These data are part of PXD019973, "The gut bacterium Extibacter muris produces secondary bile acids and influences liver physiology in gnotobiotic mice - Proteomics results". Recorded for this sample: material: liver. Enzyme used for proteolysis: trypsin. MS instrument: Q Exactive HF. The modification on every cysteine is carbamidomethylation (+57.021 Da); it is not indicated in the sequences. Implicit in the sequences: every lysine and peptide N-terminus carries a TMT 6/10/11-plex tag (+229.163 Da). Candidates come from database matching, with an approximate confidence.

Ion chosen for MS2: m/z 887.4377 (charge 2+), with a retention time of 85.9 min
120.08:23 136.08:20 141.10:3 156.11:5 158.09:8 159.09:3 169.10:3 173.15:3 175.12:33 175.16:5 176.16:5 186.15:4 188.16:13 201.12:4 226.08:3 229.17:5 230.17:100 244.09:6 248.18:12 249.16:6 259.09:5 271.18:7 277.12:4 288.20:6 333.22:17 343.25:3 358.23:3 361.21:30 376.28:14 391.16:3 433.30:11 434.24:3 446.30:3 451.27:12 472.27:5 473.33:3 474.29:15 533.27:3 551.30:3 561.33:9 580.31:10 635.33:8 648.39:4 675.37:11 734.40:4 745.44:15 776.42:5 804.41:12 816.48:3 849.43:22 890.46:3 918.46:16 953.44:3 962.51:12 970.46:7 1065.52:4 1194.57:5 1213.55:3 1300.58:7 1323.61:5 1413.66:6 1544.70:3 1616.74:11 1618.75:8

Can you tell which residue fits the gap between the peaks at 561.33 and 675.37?
For a gap of 114.04, the match is asparagine (N), with residue mass 114.04.

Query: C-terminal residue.
Arginine, symbol R.

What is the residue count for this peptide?
It contains 12 residues.

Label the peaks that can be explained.
| m/z | ion |
|---|---|
| 175.12 | y1 +R |
| 288.20 | y2 +L |
| 451.27 | y3 +Y |
| 580.31 | y4 +E |
| 970.46 | y7 +NFE |
| 1213.55 | y9 +NE |
| 1300.58 | y10 +S |
| 1413.66 | y11 +L |
| 361.21 | b1 +M |
| 474.29 | b2 +L |
| 561.33 | b3 +S |
| 675.37 | b4 +N |
| 804.41 | b5 +E |
| 918.46 | b6 +N |
| 1065.52 | b7 +F |
| 1194.57 | b8 +E |
| 1323.61 | b9 +E |
| 158.09 | y1-NH3 |
| 271.18 | y2-NH3 |
| 434.24 | y3-NH3 |
| 953.44 | y7-NH3 |
| 333.22 | a1 |
| 446.30 | a2 |
| 776.42 | a5 |
| 890.46 | a6 |
| 201.12 | LS internal |
| 226.08 | NE-H2O internal |
| 244.09 | NE internal |
| 259.09 | EE internal |
| 277.12 | FE internal |
| 391.16 | ENF internal |
| 120.08 | imm. F |
| 136.08 | imm. Y |
| 230.17 | cleaved tag |

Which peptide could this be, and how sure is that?
MLSNENFEEYLR - 99%

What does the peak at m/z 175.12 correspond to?
The peak at m/z 175.12 is assigned to y1, which represents the last residue (R), charge 1+.

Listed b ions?
b1, b2, b3, b4, b5, b6, b7, b8 and b9.

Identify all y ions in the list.
y1, y2, y3, y4, y7, y9, y10 and y11.